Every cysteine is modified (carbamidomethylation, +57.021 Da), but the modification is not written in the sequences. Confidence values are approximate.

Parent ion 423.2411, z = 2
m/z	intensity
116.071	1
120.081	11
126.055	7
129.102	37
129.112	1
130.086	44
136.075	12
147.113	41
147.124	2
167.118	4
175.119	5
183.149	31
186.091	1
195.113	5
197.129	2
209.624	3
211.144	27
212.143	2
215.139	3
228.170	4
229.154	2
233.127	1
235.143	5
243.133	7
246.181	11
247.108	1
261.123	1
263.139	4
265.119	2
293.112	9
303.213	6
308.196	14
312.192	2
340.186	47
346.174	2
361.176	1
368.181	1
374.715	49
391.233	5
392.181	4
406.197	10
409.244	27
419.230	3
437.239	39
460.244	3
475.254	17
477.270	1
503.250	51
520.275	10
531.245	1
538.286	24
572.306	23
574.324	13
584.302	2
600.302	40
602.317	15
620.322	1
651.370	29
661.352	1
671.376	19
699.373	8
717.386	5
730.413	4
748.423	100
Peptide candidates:
1. PPLEYVK - 0.99
Modified residues: none | Theoretical neutral mass: 844.4695 Da
Peak labels: y1-H2O (129.102); y1-NH3 (130.086); immonium Y (136.075); y1 (147.113); a2 (167.118); internal PL-CO (183.149); b2 (195.113); internal PL (211.144); internal LE-CO (215.139); y2-H2O (228.170); y2-NH3 (229.154); internal YV-CO (235.143); internal LE (243.133); y2 (246.181); internal YV (263.139); internal EY-CO (265.119); internal EY (293.112); b3 (308.196); internal PLE (340.186); y6^2 (374.715); y3-H2O (391.233); internal EYV (392.181); internal LEY (406.197); y3 (409.244); b4-H2O (419.230); b4 (437.239); internal PLEY (503.250); y4-H2O (520.275); y4 (538.286); a5 (572.306); b5 (600.302); internal PLEYV (602.317); y5 (651.370); a6 (671.376); b6 (699.373); y6-H2O (730.413); y6 (748.423)

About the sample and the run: Derived from Homo sapiens. Enzyme: trypsin. Dissociation method: HCD.